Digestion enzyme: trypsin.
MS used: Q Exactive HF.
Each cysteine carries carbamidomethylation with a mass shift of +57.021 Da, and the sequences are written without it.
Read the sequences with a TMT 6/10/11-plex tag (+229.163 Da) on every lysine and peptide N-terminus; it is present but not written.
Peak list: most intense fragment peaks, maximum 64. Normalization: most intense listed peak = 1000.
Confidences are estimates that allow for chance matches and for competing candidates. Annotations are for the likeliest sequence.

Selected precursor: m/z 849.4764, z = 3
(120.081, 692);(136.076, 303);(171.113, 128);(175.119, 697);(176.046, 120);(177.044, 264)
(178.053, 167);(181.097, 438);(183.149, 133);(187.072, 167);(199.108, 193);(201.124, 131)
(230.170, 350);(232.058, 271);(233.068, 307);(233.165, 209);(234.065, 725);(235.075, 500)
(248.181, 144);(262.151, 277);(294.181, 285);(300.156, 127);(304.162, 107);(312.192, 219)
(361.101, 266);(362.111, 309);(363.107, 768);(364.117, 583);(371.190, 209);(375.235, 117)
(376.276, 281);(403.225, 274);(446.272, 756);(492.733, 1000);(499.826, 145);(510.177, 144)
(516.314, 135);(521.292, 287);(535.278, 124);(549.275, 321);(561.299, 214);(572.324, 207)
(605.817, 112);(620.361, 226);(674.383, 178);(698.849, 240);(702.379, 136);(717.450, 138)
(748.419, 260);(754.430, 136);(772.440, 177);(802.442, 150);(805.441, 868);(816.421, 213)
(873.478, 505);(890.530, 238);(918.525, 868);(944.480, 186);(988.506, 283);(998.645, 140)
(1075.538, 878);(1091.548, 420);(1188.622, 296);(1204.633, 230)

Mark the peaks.
y1 +R at 175.119; y2 +E at 304.162; y4 +LV at 516.314; y6 +GE at 702.379; y7 +N at 816.421; y8 +Q at 944.480; y9 +F at 1091.548; y10 +L at 1204.633; b2 +YQ at 521.292; b3 +V at 620.361; b4 +Q at 748.419; b5 +G at 805.441; b6 +I at 918.525; a6 at 890.530; internal IPT-18 at 294.181; internal GEL at 300.156; internal IPT at 312.192; immonium F at 120.081; immonium Y at 136.076; tag ion at 230.170

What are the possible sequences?
1) YQVQGIPTLLLFQNGELVER - confident

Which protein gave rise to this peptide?
Thioredoxin (Synpcc7942_1793, Q31M96), residues 70 to 89 (not unique: other genes encoding it, 1).